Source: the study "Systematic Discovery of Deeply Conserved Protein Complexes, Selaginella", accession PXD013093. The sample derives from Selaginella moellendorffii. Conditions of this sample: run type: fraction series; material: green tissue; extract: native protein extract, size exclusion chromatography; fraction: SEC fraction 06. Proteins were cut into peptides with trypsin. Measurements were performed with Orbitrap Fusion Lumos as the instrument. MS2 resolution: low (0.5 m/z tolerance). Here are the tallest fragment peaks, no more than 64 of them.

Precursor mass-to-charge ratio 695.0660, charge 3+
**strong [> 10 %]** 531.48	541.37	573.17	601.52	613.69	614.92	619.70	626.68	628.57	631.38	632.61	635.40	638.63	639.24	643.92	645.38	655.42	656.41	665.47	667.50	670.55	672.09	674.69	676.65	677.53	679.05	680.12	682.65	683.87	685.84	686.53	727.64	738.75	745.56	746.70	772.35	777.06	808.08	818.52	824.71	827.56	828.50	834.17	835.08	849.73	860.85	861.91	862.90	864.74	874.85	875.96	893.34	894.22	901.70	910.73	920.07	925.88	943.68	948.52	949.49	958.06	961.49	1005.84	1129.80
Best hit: AVQELWKPAVSELTLLASK
Confidence: very high, 99%
Mods: none
Molecular formula: C96H159N23O28
Calculated mass: 2082.1725 Da
Mass error: +1.8 ppm
Bonds covered: 9 of 18
Precursor neutral mass: 2082.176 Da
Residues the ladder does not order: A1-V2, E4-L5, P8-E12, L15-A17, S18-K19
What each peak is:
ion	m/z
y(14)++	772.35
y(6)+	632.61
y(13)++	679.05
y(17)+++	638.63
y(12)++	614.92
b(17)++	925.88
y(16)++	893.34
b(5)+	541.37
b(6)+ or y(7)-H2O+	727.64
y(7)+	745.56
y(5)+	531.48
b(14)++	777.06